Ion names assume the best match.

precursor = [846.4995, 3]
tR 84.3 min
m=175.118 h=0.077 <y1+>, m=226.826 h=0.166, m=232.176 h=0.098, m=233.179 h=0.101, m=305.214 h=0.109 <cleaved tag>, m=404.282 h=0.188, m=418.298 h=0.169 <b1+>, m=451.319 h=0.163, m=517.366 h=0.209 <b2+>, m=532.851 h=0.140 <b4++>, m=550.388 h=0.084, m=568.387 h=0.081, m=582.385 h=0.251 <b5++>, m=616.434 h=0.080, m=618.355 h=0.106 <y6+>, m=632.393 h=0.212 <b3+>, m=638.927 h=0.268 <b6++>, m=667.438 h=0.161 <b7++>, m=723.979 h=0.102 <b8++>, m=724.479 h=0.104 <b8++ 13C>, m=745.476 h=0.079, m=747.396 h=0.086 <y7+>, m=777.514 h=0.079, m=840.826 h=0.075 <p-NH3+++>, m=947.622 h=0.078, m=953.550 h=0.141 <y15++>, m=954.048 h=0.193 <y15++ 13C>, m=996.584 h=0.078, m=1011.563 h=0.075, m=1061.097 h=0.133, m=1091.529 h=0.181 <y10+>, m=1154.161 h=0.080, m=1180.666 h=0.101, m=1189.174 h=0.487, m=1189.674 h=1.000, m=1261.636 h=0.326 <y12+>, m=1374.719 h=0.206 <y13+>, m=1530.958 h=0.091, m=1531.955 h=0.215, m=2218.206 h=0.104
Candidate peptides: {"(+304.21)-LVDK(+304.21)VIGITNEEAISTAR": "99%"}
PTMs: a TMTpro tag on the N-terminus and a TMTpro tag on K4 | Chemical formula: C99[13C]14H195N25[15N]4O35 | Calculated monoisotopic mass: 2536.4721 Da | Intensity explained: 47%
Probable co-eluting peptide: (+304.21)-VIVEGINLVK(+304.21) (2+, m/z 846.55): y1+ (451.319), y2+ (550.388), b3+ (616.434), b4+ (745.476), y4+ (777.514), y6+ (947.622)

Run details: Digest: trypsin. Spectra were acquired on Orbitrap Fusion Lumos.